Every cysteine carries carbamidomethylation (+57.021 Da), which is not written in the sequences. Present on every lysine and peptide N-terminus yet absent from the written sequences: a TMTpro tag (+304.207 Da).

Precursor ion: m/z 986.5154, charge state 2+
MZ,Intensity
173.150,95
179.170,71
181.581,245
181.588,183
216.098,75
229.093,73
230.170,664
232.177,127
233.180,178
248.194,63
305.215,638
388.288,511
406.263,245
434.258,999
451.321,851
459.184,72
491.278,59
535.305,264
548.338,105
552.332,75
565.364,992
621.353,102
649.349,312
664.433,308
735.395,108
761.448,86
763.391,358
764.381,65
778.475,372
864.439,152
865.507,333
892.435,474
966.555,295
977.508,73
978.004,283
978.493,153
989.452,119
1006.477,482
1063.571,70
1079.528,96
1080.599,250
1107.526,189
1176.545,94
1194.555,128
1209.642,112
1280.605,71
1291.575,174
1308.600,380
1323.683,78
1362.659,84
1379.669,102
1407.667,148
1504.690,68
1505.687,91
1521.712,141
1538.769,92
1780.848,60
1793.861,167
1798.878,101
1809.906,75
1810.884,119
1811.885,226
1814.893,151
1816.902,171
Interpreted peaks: b1 434.258, y2 565.364, y1 451.321, cleaved tag 305.215, b6 1006.477, b5 892.435, b9 1308.600, y4 778.475, b4 763.391, y5 865.507, b3 649.349, y3 664.433, y6 966.555, precursor-NH3 2+ 978.004, b2 535.305, y7 1080.599, a1 406.263, b7 1107.526, b9-NH3 1291.575, a5 864.439, b10 1407.667, b11 1521.712, b8 1194.555, b6-NH3 989.452, y8 1209.642, a4 735.395, y2-NH3 548.338, a3 621.353, a10 1379.669, a7 1079.528, b8-H2O 1176.545, y11 1538.769, b11-NH3 isotope 1505.687, y4-NH3 761.448, y9 1323.683, internal-TN 216.098, precursor-H2O 2+ 977.508, internal-NN 229.093, internal-TNNE 459.184, a9 1280.605, y7-NH3 1063.571, b11-NH3 1504.690
Possible peptides:
1) ETNNENTSNVNK (0.99)
Modified residues: only the fixed ones; Calculated monoisotopic mass: 1971.0154 Da; Precursor error: +0.4 ppm; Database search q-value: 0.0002; Order not fixed by the main ion series: none

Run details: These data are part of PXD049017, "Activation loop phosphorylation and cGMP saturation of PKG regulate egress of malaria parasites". Derived from Plasmodium falciparum 3D7. The sample: strain: 3D7; material: schizonts; treatment: compound 2 for 2 h then washout for 15 min; extract: phosphopeptides (SMOAC TiO2 and Fe-NTA), high pH reversed-phase fraction; tmt mix: PKG-GFP control, pkg T695A and pkg T695E lines (rapamycin treated), 3 biological x 2 technical replicates; fraction: 4. Protein cleavage by trypsin. The instrument in this experiment was Orbitrap Eclipse; ions were fragmented by HCD.